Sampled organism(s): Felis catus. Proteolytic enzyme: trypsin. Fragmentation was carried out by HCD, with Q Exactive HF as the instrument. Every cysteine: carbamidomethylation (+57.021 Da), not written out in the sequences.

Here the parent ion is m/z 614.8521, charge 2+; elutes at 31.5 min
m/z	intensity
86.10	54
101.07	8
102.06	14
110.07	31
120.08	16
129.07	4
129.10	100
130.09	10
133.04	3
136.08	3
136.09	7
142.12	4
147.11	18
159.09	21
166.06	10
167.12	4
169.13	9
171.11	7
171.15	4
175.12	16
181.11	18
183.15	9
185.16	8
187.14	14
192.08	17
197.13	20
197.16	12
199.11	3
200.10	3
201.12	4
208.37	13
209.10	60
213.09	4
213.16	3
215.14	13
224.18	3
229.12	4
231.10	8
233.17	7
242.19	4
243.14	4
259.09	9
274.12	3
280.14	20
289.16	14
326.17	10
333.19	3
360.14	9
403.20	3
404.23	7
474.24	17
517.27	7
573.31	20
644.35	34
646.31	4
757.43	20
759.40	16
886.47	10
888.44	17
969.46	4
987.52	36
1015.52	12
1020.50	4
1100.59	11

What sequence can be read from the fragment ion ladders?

Precursor at m/z 614.8521 and 2+, hence neutral mass 1227.690 Da.

y ions read from the C-terminal end; the starting point is water plus a proton (19.018):
y1 175.12: +156.10 = R
y2 289.16: +114.04 = N
y4 517.27: +228.11 = maybe D + L/I, or E + V, or M + P; order not shown
y5 646.31: +129.04 = E
y6 759.40: +113.09 = L/I
y7 888.44: +129.04 = E
y8 987.52: +99.08 = V
y9 1100.59: +113.07 = L/I
Step from the last y ion to MH+: 128.11 = K

What the steps support is KLVELE[228.11 Da]NR; they leave the rest open. L stands for leucine or isoleucine, which have the same mass.

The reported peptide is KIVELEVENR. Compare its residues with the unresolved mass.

The gap of 228.11 is VE, calculated 228.111.
Its calculated mass is 1227.682 Da, and the precursor gives 1227.690.

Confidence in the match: 99%
Ion assignments: 86.10 Imm-L/I, 987.52 y8, 888.44 y7, 175.12 y1, 759.40 y6, 289.16 y2, 102.06 Imm-E, 1100.59 y9, 517.27 y4, 646.31 y5, 242.19 b2, 224.18 b2-H2O
Looks chimeric with: LTEELAVANNR, 2+, precursor 615.33. Ions: 215.14 b2, 474.24 y4, 573.31 y5, 644.35 y6, 757.43 y7, 886.47 y8, 1015.52 y9